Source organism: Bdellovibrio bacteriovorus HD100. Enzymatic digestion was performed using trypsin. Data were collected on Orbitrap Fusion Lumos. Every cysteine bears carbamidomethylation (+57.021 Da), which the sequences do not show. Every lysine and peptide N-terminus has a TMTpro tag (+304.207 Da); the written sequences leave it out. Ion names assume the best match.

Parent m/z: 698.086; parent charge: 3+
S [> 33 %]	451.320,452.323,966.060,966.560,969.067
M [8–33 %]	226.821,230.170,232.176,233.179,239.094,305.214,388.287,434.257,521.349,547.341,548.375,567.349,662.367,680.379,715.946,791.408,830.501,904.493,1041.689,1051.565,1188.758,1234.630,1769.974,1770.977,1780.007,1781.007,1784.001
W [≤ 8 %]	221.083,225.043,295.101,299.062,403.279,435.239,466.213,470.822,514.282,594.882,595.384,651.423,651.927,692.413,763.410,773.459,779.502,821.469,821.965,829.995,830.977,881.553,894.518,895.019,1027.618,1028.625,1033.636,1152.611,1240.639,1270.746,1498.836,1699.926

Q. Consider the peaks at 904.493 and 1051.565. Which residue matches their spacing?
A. The interval measures 147.072 and matches phenylalanine (F), residue mass 147.068.

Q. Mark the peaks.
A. 451.320 -> y1; 470.822 -> y3++; 1041.689 -> y4; 521.349 -> y4++; 1188.758 -> y5; 594.882 -> y5++; 651.423 -> y6++; 715.946 -> y7++; 773.459 -> y8++; 829.995 -> y9++; 434.257 -> b1; 547.341 -> b2; 662.367 -> b3; 791.408 -> b4; 904.493 -> b5; 1051.565 -> b6; 1152.611 -> b7; 821.469 -> b9++; 763.410 -> a4; 692.413 -> prec-NH3+++; 305.214 -> cleaved tag; 595.384 -> y5++ iso1; 821.965 -> b9++ iso1; 830.501 -> y9++ iso1

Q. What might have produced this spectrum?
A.
- EIDEIFTGKK (confidence 0.99)

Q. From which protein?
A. Adenylosuccinate lyase (purB, Q6MLQ8), residues 397 to 406.

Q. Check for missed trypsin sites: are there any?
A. Count: 1. Location: after K9.

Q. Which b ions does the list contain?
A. b1, b2, b3, b4, b5, b6, b7 and b9.